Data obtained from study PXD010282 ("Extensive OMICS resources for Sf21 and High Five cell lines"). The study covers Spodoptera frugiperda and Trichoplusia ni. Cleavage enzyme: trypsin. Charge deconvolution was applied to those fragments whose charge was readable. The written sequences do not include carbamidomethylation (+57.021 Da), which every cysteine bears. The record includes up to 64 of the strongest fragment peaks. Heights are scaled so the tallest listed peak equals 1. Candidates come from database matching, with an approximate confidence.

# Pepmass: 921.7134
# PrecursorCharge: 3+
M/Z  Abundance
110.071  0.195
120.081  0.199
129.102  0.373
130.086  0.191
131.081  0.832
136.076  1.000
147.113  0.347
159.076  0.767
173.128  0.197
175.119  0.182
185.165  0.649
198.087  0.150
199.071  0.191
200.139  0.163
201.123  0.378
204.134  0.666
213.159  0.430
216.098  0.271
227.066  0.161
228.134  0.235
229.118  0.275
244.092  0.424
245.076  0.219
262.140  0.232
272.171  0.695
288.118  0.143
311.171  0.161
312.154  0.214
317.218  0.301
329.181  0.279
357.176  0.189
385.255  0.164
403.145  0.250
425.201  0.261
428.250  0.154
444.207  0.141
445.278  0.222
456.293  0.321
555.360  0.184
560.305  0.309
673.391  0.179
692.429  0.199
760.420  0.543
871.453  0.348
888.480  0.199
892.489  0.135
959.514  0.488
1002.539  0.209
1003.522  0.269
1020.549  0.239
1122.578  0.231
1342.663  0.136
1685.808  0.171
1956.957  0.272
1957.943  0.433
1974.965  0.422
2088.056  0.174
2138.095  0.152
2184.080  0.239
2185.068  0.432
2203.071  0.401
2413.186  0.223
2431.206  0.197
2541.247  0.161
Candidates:
1. SAEDLDDNFELDDEHDFM[Oxidation]LAYDK (0.50)
2. SAEDLDDNFELDDEHDFMLSYDK (0.40)
More than one sequence is compatible with the scan.
Annotation, taking the likeliest candidate: y1 147.113, y2 262.140, y3 425.201, b2 159.076, b3 288.118, b4 403.145, y1-H2O 129.102, y1-NH3 130.086, a2 131.081, Imm-H 110.071, Imm-F 120.081, Imm-Y 136.076